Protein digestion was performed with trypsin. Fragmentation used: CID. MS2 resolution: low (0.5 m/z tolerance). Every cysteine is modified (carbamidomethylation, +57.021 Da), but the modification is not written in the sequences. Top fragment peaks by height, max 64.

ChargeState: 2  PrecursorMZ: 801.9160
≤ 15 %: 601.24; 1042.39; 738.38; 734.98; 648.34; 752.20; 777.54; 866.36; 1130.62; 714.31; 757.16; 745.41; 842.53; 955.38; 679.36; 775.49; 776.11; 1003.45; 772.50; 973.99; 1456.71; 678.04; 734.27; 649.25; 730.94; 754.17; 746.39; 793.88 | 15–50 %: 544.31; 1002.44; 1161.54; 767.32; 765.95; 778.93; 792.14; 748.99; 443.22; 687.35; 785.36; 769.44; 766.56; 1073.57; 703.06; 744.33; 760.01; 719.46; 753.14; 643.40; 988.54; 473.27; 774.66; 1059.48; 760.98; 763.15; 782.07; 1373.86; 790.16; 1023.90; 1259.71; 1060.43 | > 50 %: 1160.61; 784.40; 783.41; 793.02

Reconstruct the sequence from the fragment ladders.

The precursor, m/z 801.9160 with charge state 2+, has neutral mass 1601.817 Da.

Reading the y ions from the C-terminus, with water plus a proton (19.018) as the start:
y ion 473.27: +454.25 = residues not identified by this step
y ion 544.31: +71.04 = A
y ion 643.40: +99.09 = V
y ion 714.31: +70.91 = A
y ion 842.53: +128.22 = K/Q
y ion 1002.44: +159.91 = C(+57.02)
y ion 1073.57: +71.13 = A
y ion 1160.61: +87.04 = S
y ion 1259.71: +99.10 = V
y ion 1373.86: +114.15 = N
Gap between the last y ion and the whole peptide (MH+): 228.96 = a gap consistent with D + N, or K/Q + T

For the b series, read from the N-terminus and start from a proton (1.007):
b ion 443.22: +442.21 = residues not identified by this step
b ion 601.24: +158.02 = a gap consistent with A + S, or G + T
b ion 1059.48: +458.24 = residues not identified by this step
b ion 1130.62: +71.14 = A
b ion 1456.71: +326.09 = perhaps Y + Y
Gap between the last b ion and the whole peptide (MH+, less water): 128.10 = K/Q

That gives (228.96 Da)NVSAC(K/Q)AVA(326.09 Da)(K/Q); these steps do not settle the rest.

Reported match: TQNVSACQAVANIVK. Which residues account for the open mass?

TQ accounts for the 228.96 gap (calc. 229.106).
NIV accounts for the 326.09 gap (calc. 326.195).
Calculated mass 1601.820 Da; observed 1601.817 Da.

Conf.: 99%
Matched peaks: b4 (443.22), y4 (473.27), y5 (544.31), b6 (601.24), y6 (643.40), y13^2 (687.35), y7 (714.31), b7-17 (744.33), b7-17 iso1 (745.41), p-18^2 (793.02), y8 (842.53), y9 (1002.44), y9 iso1 (1003.45), b10-17 (1042.39), b10 (1059.48), y10 (1073.57), b11 (1130.62), y11 (1160.61), y11 iso1 (1161.54), y12 (1259.71), y13 (1373.86), b14 (1456.71)